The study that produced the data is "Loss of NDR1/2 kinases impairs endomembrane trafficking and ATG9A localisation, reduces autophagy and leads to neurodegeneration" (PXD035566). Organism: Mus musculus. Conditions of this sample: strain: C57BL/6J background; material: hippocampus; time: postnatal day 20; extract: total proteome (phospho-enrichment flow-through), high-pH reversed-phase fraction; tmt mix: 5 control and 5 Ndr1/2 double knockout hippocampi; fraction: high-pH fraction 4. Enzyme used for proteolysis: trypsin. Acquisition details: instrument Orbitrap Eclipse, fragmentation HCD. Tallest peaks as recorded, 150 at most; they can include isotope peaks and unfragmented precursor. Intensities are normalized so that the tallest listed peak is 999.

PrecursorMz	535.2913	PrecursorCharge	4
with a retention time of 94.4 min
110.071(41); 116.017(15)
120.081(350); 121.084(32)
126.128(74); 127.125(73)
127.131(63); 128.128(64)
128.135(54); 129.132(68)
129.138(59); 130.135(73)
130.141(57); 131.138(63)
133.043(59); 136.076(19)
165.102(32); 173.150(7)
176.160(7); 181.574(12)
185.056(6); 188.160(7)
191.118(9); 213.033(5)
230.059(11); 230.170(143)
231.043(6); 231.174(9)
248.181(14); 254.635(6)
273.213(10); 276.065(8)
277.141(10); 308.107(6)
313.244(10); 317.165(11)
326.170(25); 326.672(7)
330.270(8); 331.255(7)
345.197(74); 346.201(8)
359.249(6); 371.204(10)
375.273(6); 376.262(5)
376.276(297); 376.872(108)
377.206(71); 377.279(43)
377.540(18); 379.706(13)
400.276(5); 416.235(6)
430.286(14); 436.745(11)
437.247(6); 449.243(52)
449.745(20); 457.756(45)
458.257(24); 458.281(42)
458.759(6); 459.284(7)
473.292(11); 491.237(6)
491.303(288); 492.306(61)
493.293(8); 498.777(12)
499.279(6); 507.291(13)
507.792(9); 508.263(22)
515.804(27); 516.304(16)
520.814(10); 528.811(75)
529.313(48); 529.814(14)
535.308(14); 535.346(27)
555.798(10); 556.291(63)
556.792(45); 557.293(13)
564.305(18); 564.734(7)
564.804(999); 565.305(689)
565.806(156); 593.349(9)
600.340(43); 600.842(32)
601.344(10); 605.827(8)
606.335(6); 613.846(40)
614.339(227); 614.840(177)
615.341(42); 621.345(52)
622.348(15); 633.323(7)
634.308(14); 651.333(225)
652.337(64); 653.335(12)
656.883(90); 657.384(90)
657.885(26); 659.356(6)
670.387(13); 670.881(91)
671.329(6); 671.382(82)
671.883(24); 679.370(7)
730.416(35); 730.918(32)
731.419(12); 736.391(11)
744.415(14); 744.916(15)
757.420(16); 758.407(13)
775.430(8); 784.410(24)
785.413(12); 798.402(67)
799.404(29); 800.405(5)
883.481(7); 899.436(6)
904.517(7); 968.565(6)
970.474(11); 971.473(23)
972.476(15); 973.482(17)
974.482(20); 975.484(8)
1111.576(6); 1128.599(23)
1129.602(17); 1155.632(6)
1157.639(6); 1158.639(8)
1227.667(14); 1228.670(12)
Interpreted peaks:
- y(1) +K[+229.1629], 376.276
- y(2) +D, 491.303
- y(3) +C[+57.0215], 651.333
- y(3) 2+, 326.170
- y(4) +F, 798.402
- b(1) +[+229.1629]-D, 345.197
- b(2) +L, 458.281
- b(3) +Y, 621.345
- b(4) +H, 758.407
- b(4) 2+, 379.706
- b(5) 2+ +R, 457.756
- b(6) 2+ +V, 507.291
- b(7) +D, 1128.599
- b(7) 2+, 564.804
- b(7) 3+, 376.872
- b(8) +V, 1227.667
- b(8) 2+, 614.339
- b(9) 2+ +I, 670.881
- b(10) 2+ +F, 744.415
- y(1)-NH3, 359.249
- y(2)-H2O, 473.292
- y(3)-H2O, 633.323
- y(3)-NH3, 634.308
- y(3)-H2O 2+, 317.165
- b(5)-NH3 2+, 449.243
- b(6)-NH3 2+, 498.777
- b(7)-NH3, 1111.576
- b(7)-H2O 2+, 555.798
- b(7)-NH3 2+, 556.291
- b(8)-NH3 2+, 605.827
- a(2), 430.286
- a(3), 593.349
- int. C[+57.0215]D, 276.065
- int. FC[+57.0215], 308.107
- int. RVD, 371.204
- int. HRVD, 508.263
- immonium H, 110.071
- immonium F, 120.081
- immonium C(cam), 133.043
- immonium Y, 136.076
- whole tag, 230.170
- reporter ion, 126.128
- reporter ion, 127.125
- reporter ion, 127.131
- reporter ion, 128.128
- reporter ion, 128.135
- reporter ion, 129.132
- reporter ion, 129.138
- reporter ion, 130.135
- reporter ion, 130.141
- reporter ion, 131.138
- immonium F iso1, 121.084
- whole tag iso1, 231.174
- y(3) 2+ iso1, 326.672
- b(1) iso1, 346.201
- b(7) 3+ iso1, 377.206
- y(1) iso1, 377.279
- b(7) 3+ iso2, 377.540
- b(5)-NH3 2+ iso1, 449.745
- b(5) 2+ iso1, 458.257
- b(5) 2+ iso2, 458.759
- b(2) iso1, 459.284
- y(2) iso1, 492.306
- b(6)-NH3 2+ iso1, 499.279
- b(6) 2+ iso1, 507.792
- b(7)-NH3 2+ iso1, 556.792
- b(7)-NH3 2+ iso2, 557.293
- b(7) 2+ iso1, 565.305
- b(7) 2+ iso2, 565.806
- b(8) 2+ iso1, 614.840
- b(8) 2+ iso2, 615.341
- b(3) iso1, 622.348
- y(3) iso1, 652.337
- y(3) iso2, 653.335
- b(9) 2+ iso1, 671.382
- b(9) 2+ iso2, 671.883
- b(10) 2+ iso1, 744.916
- y(4) iso1, 799.404
- y(4) iso2, 800.405
- b(7) iso1, 1129.602
- b(8) iso1, 1228.670
Possible peptides:
#1 [+229.1629]-DLYHRVDVIFC[+57.0215]DK[+229.1629] 0.99
Precursor mass error: -1.6 ppm; Share of listed intensity explained: 84%; Bonds covered: 12 of 12; From protein: Ubiquitin carboxyl-terminal hydrolase 7 (Usp7, Q6A4J8); Protein positions: 790-802; Order taken from the database: none